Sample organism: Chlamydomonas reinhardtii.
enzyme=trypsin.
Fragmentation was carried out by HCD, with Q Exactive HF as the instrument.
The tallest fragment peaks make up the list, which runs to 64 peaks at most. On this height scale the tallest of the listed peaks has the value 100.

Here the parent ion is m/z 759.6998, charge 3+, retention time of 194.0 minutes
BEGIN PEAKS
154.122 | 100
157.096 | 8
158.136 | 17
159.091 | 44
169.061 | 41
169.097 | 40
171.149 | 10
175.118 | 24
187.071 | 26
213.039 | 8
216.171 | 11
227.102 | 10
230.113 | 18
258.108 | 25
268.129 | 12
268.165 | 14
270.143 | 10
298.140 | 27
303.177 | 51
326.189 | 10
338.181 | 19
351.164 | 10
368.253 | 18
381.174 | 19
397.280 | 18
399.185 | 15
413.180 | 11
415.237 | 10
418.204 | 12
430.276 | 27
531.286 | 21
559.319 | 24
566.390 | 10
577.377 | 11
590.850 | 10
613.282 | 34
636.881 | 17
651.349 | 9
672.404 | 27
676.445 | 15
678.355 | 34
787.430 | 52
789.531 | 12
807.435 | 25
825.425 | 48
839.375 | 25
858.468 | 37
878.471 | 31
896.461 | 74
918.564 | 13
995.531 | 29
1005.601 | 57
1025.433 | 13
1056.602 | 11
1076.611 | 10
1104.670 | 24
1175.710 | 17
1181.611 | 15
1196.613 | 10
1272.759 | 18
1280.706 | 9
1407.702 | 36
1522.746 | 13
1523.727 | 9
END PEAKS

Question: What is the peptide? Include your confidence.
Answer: [+42.0106]-SGAPAETVDPEWVAFFIDGAR - 99%

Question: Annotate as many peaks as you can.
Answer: 159.091 = imm W, 169.061 = b(2)-H2O, 175.118 = y(1), 187.071 = b(2), 230.113 = a(3), 258.108 = b(3), 298.140 = PAE internal, 303.177 = y(3), 399.185 = PAET internal, 413.180 = PEW internal, 418.204 = y(4), 531.286 = y(5), 613.282 = PAETVD internal, 678.355 = y(6), 825.425 = y(7), 896.461 = y(8), 995.531 = y(9), 1181.611 = y(10), 1407.702 = y(12)